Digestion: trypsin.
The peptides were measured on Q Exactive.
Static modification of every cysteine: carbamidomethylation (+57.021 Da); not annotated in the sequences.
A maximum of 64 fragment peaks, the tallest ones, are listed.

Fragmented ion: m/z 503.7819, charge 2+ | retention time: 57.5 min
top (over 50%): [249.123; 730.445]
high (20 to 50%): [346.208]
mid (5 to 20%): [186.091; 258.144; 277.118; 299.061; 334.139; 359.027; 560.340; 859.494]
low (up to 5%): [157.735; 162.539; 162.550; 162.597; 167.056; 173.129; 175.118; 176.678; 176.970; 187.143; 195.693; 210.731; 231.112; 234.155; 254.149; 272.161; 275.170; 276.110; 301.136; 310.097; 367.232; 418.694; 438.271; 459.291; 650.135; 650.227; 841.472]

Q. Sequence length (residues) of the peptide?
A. Residues: 9.

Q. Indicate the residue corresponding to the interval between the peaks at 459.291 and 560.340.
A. With a residue mass of 101.048, threonine (T) matches the gap of 101.049.

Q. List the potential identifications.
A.
1) FEGLTIAQK, very strong

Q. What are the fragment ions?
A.
275.170: y2
346.208: y3
459.291: y4
560.340: y5
730.445: y7
859.494: y8
277.118: b2
334.139: b3
258.144: y2-NH3
272.161: y5-NH3²⁺
841.472: y8-H2O
249.123: a2

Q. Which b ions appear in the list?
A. b2 and b3.

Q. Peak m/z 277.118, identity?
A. The peak at m/z 277.118 comes from b2, that is, the first 2 residues (FE), charge 1+.